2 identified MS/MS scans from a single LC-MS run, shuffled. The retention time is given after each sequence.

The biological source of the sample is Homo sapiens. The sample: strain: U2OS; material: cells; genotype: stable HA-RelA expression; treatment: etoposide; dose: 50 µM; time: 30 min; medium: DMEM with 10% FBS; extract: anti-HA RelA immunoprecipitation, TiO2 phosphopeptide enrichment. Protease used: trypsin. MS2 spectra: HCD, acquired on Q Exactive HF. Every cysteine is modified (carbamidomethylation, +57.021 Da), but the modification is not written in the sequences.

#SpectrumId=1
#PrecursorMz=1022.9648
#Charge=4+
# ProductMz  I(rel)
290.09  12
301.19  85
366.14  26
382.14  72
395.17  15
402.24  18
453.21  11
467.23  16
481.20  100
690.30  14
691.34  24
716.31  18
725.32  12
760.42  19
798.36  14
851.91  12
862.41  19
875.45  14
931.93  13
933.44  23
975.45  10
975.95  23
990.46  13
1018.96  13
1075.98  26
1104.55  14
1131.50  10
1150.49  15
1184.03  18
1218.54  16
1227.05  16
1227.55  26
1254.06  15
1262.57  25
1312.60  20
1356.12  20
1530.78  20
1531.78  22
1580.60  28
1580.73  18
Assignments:
301.19	y3 +PGK
402.24	y4 +T
760.42	y7 +KET
875.45	y8 +D
1104.55	y10 +TQ
1530.78	y14
851.91	y16^2+ +GD
931.93	y17^2+ +C
975.45	y18^2+ +S
1018.96	y19^2+ +S
1075.98	y20^2+ +N
1227.05	y23^2+ +SSQ
1262.57	y24^2+ +A
382.14	b3 +DHE
481.20	b4 +V
691.34	b6 +PL
862.41	b8 +GN
933.44	b9 +A
467.23	b9^2+
990.46	b10 +G
1150.49	b11 +C
690.30	b13^2+ +QT
1131.50	y21-NH3^2+
1218.54	y23-NH3^2+
1254.06	y24-NH3^2+
453.21	a4
975.95	y18^2+ isotope
1227.55	y23^2+ isotope
1531.78	y14 isotope
Sequence: DHEVPLGNAGCQTSVASSQNSSCGDGIQQTQDKETTPGK [0.99]
tR = 26.9 min

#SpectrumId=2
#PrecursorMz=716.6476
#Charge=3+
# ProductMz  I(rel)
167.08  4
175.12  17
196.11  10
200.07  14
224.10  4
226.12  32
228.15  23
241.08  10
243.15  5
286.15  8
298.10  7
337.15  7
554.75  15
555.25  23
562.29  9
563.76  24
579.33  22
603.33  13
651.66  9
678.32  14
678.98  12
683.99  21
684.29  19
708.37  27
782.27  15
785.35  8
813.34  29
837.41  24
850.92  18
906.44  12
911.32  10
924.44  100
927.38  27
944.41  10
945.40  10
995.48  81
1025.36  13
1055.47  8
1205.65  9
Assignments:
175.12	y1 +R
579.33	y4 +YIQ
708.37	y5 +E
837.41	y6 +E
924.44	y7 +S
995.48	y8 +A
562.29	y9^2+ +K
228.15	b2 +RA
782.27	b6
911.32	b7 +E
1025.36	b8 +N
286.15	y2-NH3
906.44	y7-H2O
555.25	b5-H3PO4
684.29	b6-H3PO4
813.34	b7-H3PO4
927.38	b8-H3PO4
1055.47	b9-H3PO4
563.76	b10-H3PO4^2+
683.99	precursor-H3PO4^3+
243.15	int NK
Sequence: RAS[Phospho]EEEENKASEEYIQR [0.99]
tR = 23.0 min